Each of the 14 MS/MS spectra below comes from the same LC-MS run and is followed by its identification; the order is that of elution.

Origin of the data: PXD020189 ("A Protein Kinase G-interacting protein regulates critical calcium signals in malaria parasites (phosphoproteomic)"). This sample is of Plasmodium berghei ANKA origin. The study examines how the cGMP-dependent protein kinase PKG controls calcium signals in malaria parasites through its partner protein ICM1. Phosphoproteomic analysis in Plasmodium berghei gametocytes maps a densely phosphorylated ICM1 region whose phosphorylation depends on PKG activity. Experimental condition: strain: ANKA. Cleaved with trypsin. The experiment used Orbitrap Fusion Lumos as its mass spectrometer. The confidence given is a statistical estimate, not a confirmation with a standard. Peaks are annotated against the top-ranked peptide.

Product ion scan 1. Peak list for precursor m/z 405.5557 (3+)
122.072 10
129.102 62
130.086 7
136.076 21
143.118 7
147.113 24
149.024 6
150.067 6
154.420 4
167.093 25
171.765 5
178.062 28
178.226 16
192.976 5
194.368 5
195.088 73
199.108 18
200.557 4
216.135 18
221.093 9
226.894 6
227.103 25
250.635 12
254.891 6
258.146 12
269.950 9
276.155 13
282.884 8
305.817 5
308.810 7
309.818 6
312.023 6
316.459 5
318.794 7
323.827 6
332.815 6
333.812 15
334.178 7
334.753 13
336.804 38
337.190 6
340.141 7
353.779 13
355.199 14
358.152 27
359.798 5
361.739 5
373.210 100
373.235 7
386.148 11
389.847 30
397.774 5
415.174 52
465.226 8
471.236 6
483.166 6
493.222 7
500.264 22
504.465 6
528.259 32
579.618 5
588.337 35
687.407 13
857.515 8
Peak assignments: 147.113 (y(1)+ +K) | 276.155 (y(2)+ +E) | 373.210 (y(3)+ +P) | 588.337 (y(5)+ +SK) | 687.407 (y(6)+ +V) | 857.515 (y(8)+ +GI) | 195.088 (b(2)+ +GH) | 358.152 (b(3)+ +Y) | 415.174 (b(4)+ +G) | 528.259 (b(5)+ +I) | 129.102 (y(1)-H2O+) | 130.086 (y(1)-NH3+) | 258.146 (y(2)-H2O+) | 355.199 (y(3)-H2O+) | 340.141 (b(3)-H2O+) | 167.093 (a(2)+) | 500.264 (a(5)+) | 199.108 (internal PE-CO) | 216.135 (internal SK) | 221.093 (internal YG) | 227.103 (internal PE) | 334.178 (internal YGI) | 471.236 (internal HYGI) | 136.076 (immonium Y)
Rank 1: GHYGIVSKPEK
Conf.: 99%
Other candidates: none close

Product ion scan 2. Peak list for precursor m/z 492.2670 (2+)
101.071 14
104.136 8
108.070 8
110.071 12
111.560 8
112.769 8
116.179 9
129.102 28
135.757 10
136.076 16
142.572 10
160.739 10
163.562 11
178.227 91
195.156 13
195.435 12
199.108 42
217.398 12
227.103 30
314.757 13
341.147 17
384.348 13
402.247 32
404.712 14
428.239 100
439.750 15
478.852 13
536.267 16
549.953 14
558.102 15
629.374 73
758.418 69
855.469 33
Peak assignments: 402.247 (y(3)+ +INR) | 629.374 (y(5)+ +NI) | 758.418 (y(6)+ +E) | 855.469 (y(7)+ +P) | 428.239 (y(7)++) | 101.071 (a(2)+) | 199.108 (internal PE-CO) | 227.103 (internal PE) | 341.147 (internal PEN)
Rank 1: GAPENIINR
Conf.: 99%
Other candidates: none close

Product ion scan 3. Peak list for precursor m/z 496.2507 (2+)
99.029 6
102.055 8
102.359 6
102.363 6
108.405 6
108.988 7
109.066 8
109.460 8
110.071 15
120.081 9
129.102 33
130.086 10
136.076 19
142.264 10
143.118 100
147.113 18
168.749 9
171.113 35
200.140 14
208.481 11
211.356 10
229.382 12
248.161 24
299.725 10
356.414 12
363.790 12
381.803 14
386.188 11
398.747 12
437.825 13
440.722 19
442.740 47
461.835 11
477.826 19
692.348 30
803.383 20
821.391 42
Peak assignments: 147.113 (y(1)+ +K) | 248.161 (y(2)+ +T) | 692.348 (y(6)+) | 821.391 (y(7)+ +E) | 171.113 (b(2)+ +GI) | 129.102 (y(1)-H2O+) | 130.086 (y(1)-NH3+) | 803.383 (y(7)-H2O+) | 143.118 (a(2)+) | 102.055 (immonium E)
Rank 1: GIETDLDTK
Conf.: 99%
Other candidates: none close

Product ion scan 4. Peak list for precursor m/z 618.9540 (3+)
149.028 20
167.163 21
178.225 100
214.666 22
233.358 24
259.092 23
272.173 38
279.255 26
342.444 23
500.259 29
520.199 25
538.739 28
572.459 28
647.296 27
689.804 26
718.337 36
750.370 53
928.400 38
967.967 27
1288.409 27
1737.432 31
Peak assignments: 272.173 (y(2)+ +PR) | 500.259 (y(4)+ +NN) | 647.296 (y(5)+ +M(ox)) | 718.337 (y(6)+ +A) | 750.370 (b(6)+)
Rank 1: YTKDEILNC(cam)AM(ox)NNPR
Conf.: 90%
Other candidates: none close

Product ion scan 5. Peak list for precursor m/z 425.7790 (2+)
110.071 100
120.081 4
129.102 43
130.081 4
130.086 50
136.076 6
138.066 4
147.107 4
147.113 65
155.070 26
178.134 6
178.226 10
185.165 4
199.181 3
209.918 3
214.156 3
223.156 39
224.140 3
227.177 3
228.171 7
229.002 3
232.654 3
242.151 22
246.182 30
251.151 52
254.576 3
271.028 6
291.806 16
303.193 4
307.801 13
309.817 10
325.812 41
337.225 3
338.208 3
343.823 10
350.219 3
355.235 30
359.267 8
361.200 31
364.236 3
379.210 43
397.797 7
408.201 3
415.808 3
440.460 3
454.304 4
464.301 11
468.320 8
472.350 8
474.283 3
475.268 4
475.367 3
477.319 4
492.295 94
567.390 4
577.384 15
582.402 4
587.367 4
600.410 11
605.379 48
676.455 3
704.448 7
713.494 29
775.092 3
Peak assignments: 147.113 (y(1)+ +K) | 246.182 (y(2)+ +V) | 359.267 (y(3)+ +L) | 472.350 (y(4)+ +I) | 600.410 (y(5)+ +Q) | 713.494 (y(6)+ +L) | 251.151 (b(2)+ +HL) | 379.210 (b(3)+ +Q) | 492.295 (b(4)+ +I) | 605.379 (b(5)+ +L) | 303.193 (b(5)++) | 704.448 (b(6)+ +V) | 129.102 (y(1)-H2O+) | 130.086 (y(1)-NH3+) | 228.171 (y(2)-H2O+) | 361.200 (b(3)-H2O+) | 474.283 (b(4)-H2O+) | 475.268 (b(4)-NH3+) | 587.367 (b(5)-H2O+) | 223.156 (a(2)+) | 464.301 (a(4)+) | 577.384 (a(5)+) | 676.455 (a(6)+) | 199.181 (internal IL-CO) | 214.156 (internal LQ-CO) | 227.177 (internal IL) | 242.151 (internal LQ) | 355.235 (internal LQI) | 454.304 (internal QILV) | 468.320 (internal LQIL) | 110.071 (immonium H)
Rank 1: HLQILVK
Conf.: 99%
Other candidates: none close

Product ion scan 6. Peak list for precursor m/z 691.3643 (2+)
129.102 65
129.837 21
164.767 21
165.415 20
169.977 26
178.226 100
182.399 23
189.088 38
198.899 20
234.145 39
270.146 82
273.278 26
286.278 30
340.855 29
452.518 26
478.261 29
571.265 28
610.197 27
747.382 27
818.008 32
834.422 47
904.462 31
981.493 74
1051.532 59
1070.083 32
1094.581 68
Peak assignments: 834.422 (y(7)+) | 981.493 (y(8)+ +F) | 1094.581 (y(9)+ +L) | 189.088 (b(2)+ +ST) | 129.102 (y(1)-H2O+) | 270.146 (b(3)-H2O+)
Rank 1: STVLFSKDELDK
Conf.: 90%
Other candidates: none close

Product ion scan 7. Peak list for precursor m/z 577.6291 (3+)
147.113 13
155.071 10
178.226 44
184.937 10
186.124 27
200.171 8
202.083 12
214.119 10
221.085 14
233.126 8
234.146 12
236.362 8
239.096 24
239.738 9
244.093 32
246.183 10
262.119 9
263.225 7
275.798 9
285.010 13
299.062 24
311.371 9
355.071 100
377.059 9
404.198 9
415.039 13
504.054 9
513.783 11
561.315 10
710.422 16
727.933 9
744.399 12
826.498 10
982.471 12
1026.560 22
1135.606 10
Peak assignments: 147.113 (y(1)+ +K) | 246.183 (y(2)+ +V) | 710.422 (y(6)+) | 1026.560 (y(9)+ +STQ) | 513.783 (y(9)++) | 744.399 (y(13)++) | 244.093 (b(2)+ +DQ) | 561.315 (y(10)-H2O++)
Rank 1: DQFNSLSTQHDIVVK
Conf.: 90%
Other candidates: none close

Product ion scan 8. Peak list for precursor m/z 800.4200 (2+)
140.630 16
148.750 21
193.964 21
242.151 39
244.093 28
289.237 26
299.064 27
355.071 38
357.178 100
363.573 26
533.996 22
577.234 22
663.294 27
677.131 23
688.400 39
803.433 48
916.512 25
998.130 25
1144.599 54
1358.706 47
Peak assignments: 688.400 (y(6)+) | 803.433 (y(7)+ +D) | 916.512 (y(8)+ +L) | 1144.599 (y(10)+ +NN) | 1358.706 (y(12)+ +DV) | 242.151 (b(2)+ +IQ) | 357.178 (b(3)+ +D) | 244.093 (internal QD)
Rank 1: IQDVNNLDSNINLK
Conf.: 90%
Other candidates: none close

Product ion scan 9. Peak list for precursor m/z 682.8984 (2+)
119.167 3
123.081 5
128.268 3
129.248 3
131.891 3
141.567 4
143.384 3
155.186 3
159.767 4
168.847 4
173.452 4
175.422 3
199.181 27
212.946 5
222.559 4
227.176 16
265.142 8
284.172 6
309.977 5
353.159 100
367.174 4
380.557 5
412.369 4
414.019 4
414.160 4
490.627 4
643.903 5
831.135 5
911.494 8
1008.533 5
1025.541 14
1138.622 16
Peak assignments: 284.172 (y(2)+ +HK) | 911.494 (y(8)+) | 1025.541 (y(9)+ +N) | 1138.622 (y(10)+ +L) | 227.176 (b(2)+ +IL) | 199.181 (a(2)+)
Rank 1: ILLNDSLQLAHK
Conf.: 90%
Other candidates: none close

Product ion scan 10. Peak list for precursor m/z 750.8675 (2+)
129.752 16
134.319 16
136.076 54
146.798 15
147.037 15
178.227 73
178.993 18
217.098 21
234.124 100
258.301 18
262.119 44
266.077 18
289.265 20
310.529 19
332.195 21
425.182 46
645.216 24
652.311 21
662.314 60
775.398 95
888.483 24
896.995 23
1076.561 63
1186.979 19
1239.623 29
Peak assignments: 332.195 (y(3)+ +GQK) | 662.314 (y(6)+ +SDQ) | 775.398 (y(7)+ +I) | 888.483 (y(8)+ +I) | 1076.561 (y(10)+ +ST) | 1239.623 (y(11)+ +Y) | 262.119 (b(2)+ +NF) | 425.182 (b(3)+ +Y) | 234.124 (a(2)+) | 136.076 (immonium Y)
Rank 1: NFYSTIISDQGQK
Conf.: 99%
Other candidates: none close

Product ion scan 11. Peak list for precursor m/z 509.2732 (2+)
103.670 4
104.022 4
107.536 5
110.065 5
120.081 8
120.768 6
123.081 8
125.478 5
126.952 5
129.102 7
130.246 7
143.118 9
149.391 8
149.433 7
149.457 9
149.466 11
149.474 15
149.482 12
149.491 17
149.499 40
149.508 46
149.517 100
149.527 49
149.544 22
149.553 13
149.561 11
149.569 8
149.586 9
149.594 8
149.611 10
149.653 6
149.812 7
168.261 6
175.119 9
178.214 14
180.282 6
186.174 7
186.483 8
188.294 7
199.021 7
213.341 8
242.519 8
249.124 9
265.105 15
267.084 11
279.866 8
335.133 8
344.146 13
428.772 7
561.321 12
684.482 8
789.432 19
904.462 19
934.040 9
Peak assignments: 175.119 (y(1)+ +R) | 561.321 (y(4)+ +LLC(cam)) | 789.432 (y(6)+ +DL) | 904.462 (y(7)+ +D) | 344.146 (b(3)+ +IDD)
Rank 1: IDDLLLC(cam)R
Conf.: 90%
Other candidates: none close

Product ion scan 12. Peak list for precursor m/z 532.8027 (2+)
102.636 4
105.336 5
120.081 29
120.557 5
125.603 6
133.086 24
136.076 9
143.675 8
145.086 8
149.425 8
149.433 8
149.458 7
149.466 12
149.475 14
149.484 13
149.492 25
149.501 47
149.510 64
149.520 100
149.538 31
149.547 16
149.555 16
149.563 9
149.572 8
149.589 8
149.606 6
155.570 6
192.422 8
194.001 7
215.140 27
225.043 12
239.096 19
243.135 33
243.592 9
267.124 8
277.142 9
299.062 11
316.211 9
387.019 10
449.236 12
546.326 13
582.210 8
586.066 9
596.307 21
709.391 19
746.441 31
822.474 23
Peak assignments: 449.236 (y(5)+) | 596.307 (y(6)+ +F) | 709.391 (y(7)+ +L) | 822.474 (y(8)+ +I) | 243.135 (b(2)+ +IE) | 215.140 (a(2)+) | 120.081 (immonium F)
Rank 1: IEILFSSGAK
Conf.: 90%
Other candidates: none close

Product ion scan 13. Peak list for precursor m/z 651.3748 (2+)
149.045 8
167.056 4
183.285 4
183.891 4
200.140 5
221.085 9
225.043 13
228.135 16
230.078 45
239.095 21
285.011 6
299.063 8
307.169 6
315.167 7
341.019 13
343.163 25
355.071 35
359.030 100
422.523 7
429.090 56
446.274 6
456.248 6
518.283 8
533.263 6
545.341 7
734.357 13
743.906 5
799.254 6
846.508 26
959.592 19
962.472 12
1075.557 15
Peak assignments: 446.274 (y(4)+) | 545.341 (y(5)+ +V) | 846.508 (y(8)+ +STI) | 959.592 (y(9)+ +L) | 230.078 (b(2)+ +DN) | 343.163 (b(3)+ +I) | 456.248 (b(4)+ +L) | 315.167 (a(3)+)
Rank 1: DNILSTIVGNKK
Conf.: 90%
Other candidates: none close

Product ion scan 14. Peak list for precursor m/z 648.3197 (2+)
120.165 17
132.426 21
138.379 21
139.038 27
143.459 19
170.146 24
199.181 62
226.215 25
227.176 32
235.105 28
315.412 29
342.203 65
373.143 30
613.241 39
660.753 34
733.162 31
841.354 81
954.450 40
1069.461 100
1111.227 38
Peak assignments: 613.241 (y(4)+) | 841.354 (y(6)+ +ID) | 1069.461 (y(8)+ +DI) | 227.176 (b(2)+ +LL) | 342.203 (b(3)+ +D) | 199.181 (a(2)+)
Rank 1: LLDIIDDYC(cam)R
Conf.: 90%
Other candidates: none close